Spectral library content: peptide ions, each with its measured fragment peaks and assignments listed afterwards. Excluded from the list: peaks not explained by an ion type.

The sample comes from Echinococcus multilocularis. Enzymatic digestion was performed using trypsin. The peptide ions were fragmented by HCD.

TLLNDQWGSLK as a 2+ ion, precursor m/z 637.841
101.071/9 <immonium Q>
129.102/13 <y1-H2O>
130.086/5 <y1-NH3>
147.113/7 <y1>
159.092/7 <immonium W>
183.112/2 <int. SL-H2O>
187.144/100 <a2>
197.128/2 <b2-H2O>
200.139/1 <int. LN-CO>
201.123/2 <int. SL>
215.139/33 <b2>
228.134/4 <int. LN>
244.091/2 <int. DQ>
260.197/3 <y2>
310.211/1 <b3-H2O>
328.225/1 <b3>
331.137/2 <int. WGS>
343.160/3 <int. LND>
347.227/4 <y3>
358.135/4 <int. NDQ>
386.240/2 <y4-H2O>
404.251/14 <y4>
540.263/1 <b5-NH3>
544.214/2 <int. NDQW>
590.328/10 <y5>
700.372/1 <y6-H2O>
701.363/7 <y6-NH3>
718.393/6 <y6>
833.415/9 <y7>
930.432/3 <y8-NH3>
947.457/19 <y8>
1060.541/16 <y9>
Confidence in the match: almost certain, 99%

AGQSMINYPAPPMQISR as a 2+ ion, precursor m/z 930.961
136.076/16 <immonium Y>
169.097/5 <int. PA>
175.119/8 <y1>
201.124/4 <int. IS>
219.081/4 <int. SM>
233.128/13 <int. YP-CO>
257.125/5 <b3>
261.123/11 <int. YP>
326.146/4 <b4-H2O>
363.202/5 <int. PAPP>
457.186/4 <b5-H2O>
475.194/5 <b5>
731.381/4 <y6>
811.410/8 <y7-NH3>
828.441/37 <y7>
899.477/6 <y8>
979.499/4 <y9-NH3>
996.529/100 <y9>
1159.587/18 <y10>
1256.606/5 <y11-NH3>
1273.634/25 <y11>
1386.717/12 <y12>
Confidence in the match: almost certain, 99%

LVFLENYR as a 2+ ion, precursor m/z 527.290
84.045/3 <immonium E-H2O>
86.097/100 <immonium L/I>
120.081/60 <immonium F>
136.075/12 <immonium Y>
158.093/5 <y1-NH3>
175.119/15 <y1>
185.165/95 <a2>
213.159/31 <b2>
233.165/24 <int. FL-CO>
261.159/8 <int. FL>
321.158/5 <y2-NH3>
360.228/3 <b3>
435.198/4 <y3-NH3>
452.228/16 <y3>
564.241/3 <y4-NH3>
581.266/30 <y4>
694.352/30 <y5>
841.419/77 <y6>
940.484/8 <y7>
Confidence in the match: almost certain, 98%